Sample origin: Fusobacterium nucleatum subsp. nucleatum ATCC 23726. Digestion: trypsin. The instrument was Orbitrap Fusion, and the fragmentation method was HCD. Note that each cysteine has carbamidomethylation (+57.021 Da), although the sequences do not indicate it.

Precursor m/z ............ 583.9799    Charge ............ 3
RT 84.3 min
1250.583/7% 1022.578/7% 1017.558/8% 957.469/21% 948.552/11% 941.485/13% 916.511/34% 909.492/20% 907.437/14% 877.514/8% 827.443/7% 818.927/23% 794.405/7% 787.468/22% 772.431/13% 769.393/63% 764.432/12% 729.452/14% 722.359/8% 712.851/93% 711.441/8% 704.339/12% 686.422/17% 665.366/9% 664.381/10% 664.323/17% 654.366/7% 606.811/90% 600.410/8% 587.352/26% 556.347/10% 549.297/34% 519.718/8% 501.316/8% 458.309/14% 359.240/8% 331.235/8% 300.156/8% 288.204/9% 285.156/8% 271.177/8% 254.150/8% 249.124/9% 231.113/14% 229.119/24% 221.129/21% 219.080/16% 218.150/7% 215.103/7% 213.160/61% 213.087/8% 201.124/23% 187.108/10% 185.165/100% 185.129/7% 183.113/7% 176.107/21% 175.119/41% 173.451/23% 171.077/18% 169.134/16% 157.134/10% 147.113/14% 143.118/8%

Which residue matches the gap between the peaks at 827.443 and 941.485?
The residue matching the gap of 114.042 is asparagine (N), residue mass 114.043.

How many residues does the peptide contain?
Length: 14 residues.

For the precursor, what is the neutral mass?
1748.918 Da, calculated as (m/z − 1.00728) × 3.

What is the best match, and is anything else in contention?
IVLPDDRNYYNVLR
Confidence in the match: near certain

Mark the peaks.
175.119 y1
288.204 y2
501.316 y4
664.381 y5
827.443 y6
941.485 y7
549.297 y8^2+
606.811 y9^2+
664.323 y10^2+
712.851 y11^2+
769.393 y12^2+
818.927 y13^2+
213.160 b2
271.177 y2-17
704.339 y11-17^2+
185.165 a2
213.087 int. PD
Likely co-fragmented peptide: IDVESEQALVENFKK (3+), giving y1 147.113, b2 229.119, y5 665.366, y6 764.432, y7 877.514, y8 948.552